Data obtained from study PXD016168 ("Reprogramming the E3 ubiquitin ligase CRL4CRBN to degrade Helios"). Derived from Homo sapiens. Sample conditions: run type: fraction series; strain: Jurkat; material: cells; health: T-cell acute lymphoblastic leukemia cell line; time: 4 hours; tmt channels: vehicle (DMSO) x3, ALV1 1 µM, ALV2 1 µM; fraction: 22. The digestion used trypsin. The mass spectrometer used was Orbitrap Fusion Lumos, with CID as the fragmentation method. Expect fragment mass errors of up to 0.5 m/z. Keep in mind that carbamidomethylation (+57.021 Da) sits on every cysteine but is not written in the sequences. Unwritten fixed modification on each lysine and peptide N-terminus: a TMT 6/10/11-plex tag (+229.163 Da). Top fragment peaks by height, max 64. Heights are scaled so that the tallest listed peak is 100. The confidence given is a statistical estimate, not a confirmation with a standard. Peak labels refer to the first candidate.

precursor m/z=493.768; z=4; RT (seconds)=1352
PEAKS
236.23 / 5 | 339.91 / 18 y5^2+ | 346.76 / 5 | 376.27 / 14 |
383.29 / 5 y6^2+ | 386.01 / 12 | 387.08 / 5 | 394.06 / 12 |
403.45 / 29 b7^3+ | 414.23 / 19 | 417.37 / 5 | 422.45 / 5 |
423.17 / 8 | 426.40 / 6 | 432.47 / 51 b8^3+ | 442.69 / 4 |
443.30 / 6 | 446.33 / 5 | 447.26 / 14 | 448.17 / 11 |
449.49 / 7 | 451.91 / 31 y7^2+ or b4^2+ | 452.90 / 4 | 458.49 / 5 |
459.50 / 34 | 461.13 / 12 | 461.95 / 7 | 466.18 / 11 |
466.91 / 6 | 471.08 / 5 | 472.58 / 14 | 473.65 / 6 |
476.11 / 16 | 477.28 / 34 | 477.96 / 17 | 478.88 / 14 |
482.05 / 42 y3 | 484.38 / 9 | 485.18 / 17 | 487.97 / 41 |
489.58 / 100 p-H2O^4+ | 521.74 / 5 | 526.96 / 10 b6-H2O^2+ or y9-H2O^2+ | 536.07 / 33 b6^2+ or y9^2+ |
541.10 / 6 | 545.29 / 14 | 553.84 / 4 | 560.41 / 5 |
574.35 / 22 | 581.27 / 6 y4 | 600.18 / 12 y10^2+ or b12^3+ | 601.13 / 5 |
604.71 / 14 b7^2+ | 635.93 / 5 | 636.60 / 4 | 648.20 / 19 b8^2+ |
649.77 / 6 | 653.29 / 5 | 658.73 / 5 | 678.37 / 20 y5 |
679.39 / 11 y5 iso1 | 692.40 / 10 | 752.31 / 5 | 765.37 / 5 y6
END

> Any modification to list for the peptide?
No, none to report.

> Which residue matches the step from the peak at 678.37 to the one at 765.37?
The gap amounts to 87.00; the matching residue is serine (S) at residue mass 87.03.

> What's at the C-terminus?
Arginine [R].

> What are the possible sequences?
KGEEPAHSPVFCR - 95%

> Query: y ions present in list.
y3, y4, y5 and y6.

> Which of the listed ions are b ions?
b7 and b8.

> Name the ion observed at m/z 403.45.
The annotation at m/z 403.45 is b7^3+, which stands for the first 7 residues (KGEEPAH), charge 3+.

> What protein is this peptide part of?
Probable JmjC domain-containing histone demethylation protein 2C (JMJD1C, Q15652), residues 1741 to 1753.